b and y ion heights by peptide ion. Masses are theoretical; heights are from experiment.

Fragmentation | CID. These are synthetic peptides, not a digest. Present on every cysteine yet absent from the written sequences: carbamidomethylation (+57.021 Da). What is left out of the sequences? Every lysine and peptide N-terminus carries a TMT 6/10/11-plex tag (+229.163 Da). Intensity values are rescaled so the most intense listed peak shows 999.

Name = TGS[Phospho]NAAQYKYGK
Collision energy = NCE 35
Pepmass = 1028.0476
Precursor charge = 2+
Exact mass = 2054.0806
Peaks
331.22 (80) <b1>
376.28 (519) <y1>
388.24 (50) <b2>
433.30 (210) <y2>
555.24 (50) <b3>
596.36 (330) <y3>
658.39 (80) <y7++>
669.28 (60) <b4>
693.91 (40) <y8++>
730.37 (100) <b9++>
740.32 (230) <b5>
750.93 (180) <y9++>
811.35 (210) <b6>
834.43 (20) <y10++>
840.41 (999) <b11++>
862.94 (120) <y11++>
939.41 (250) <b7>
953.62 (460) <y4>
1102.48 (20) <b8>
1116.68 (470) <y5>
1244.74 (250) <y6>
1315.78 (370) <y7>
1386.81 (180) <y8>
1459.73 (150) <b9>
1500.86 (529) <y9>
1622.80 (90) <b10>
1679.82 (40) <b11>

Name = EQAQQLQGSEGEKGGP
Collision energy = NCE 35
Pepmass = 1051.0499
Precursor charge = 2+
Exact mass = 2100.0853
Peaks
359.21 (110) <b1>
487.27 (210) <b2>
558.31 (170) <b3>
587.37 (290) <y4>
686.37 (290) <b4>
716.41 (50) <y5>
772.40 (30) <y13++>
773.44 (480) <y6>
814.43 (529) <b5>
902.48 (140) <y7>
927.51 (549) <b6>
936.50 (719) <b13++>
965.01 (480) <b14++>
989.51 (140) <y8>
993.52 (999) <b15++>
1055.57 (130) <b7>
1112.59 (120) <b8>
1174.59 (220) <y10>
1199.62 (100) <b9>
1287.67 (300) <y11>
1328.66 (270) <b10>
1385.69 (40) <b11>
1415.73 (130) <y12>
1514.73 (190) <b12>
1543.79 (80) <y13>
1614.83 (110) <y14>
1742.89 (50) <y15>
1871.99 (40) <b13>
1929.01 (30) <b14>

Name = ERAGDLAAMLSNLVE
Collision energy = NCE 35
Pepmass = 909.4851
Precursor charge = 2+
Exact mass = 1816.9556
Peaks
359.21 (20) <b1>
360.21 (10) <y3>
471.76 (30) <b7++>
474.26 (20) <y4>
507.28 (60) <b8++>
515.31 (40) <b2>
561.29 (20) <y5>
572.80 (160) <b9++>
586.35 (20) <b3>
629.34 (230) <b10++>
643.37 (30) <b4>
672.86 (200) <b11++>
674.37 (30) <y6>
729.88 (889) <b12++>
730.38 (609) <y14++>
758.40 (360) <b5>
786.42 (959) <b13++>
805.41 (30) <y7>
835.96 (999) <b14++>
871.48 (80) <b6>
876.45 (210) <y8>
942.52 (70) <b7>
947.49 (10) <y9>
1013.56 (120) <b8>
1060.57 (30) <y10>
1144.60 (140) <b9>
1232.62 (10) <y12>
1257.68 (130) <b10>
1344.71 (60) <b11>
1458.76 (40) <b12>
1459.76 (80) <y14>
1571.84 (30) <b13>

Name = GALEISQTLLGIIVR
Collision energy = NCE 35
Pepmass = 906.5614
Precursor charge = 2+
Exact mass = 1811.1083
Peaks
274.19 (10) <y2>
287.19 (80) <b1>
358.23 (240) <b2>
387.27 (70) <y3>
392.28 (20) <y7++>
442.80 (40) <y8++>
471.31 (320) <b3>
500.36 (40) <y4>
506.83 (170) <y9++>
550.35 (20) <y10++>
557.38 (220) <y5>
600.36 (999) <b4>
606.89 (20) <y11++>
670.46 (180) <y6>
671.41 (70) <y12++>
713.44 (529) <b5>
727.95 (40) <y13++>
763.47 (40) <y14++>
783.55 (240) <y7>
800.47 (300) <b6>
884.59 (999) <y8>
928.53 (160) <b7>
1012.65 (350) <y9>
1029.58 (150) <b8>
1099.68 (689) <y10>
1142.66 (180) <b9>
1212.77 (729) <y11>
1255.75 (220) <b10>
1312.77 (180) <b11>
1341.81 (380) <y12>
1425.85 (180) <b12>
1454.89 (200) <y13>
1525.93 (90) <y14>
1538.94 (100) <b13>
1638.00 (200) <b14>

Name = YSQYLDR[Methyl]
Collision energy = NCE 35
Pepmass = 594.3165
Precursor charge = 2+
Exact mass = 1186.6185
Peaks
189.13 (230) <y1>
304.16 (20) <y2>
393.23 (100) <b1>
417.25 (10) <y3>
480.27 (50) <b2>
580.31 (60) <y4>
608.32 (110) <b3>
708.37 (30) <y5>
771.39 (170) <b4>
795.40 (200) <y6>
884.47 (160) <b5>
999.50 (999) <b6>

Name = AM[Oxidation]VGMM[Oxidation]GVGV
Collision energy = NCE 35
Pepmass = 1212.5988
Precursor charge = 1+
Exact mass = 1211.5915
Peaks
448.24 (71) <b2>
547.31 (143) <b3>
604.33 (71) <b4>
735.37 (235) <b5>
765.36 (31) <y8>
882.41 (245) <b6>
912.40 (51) <y9>
939.43 (143) <b7>
1038.50 (999) <b8>
1095.52 (255) <b9>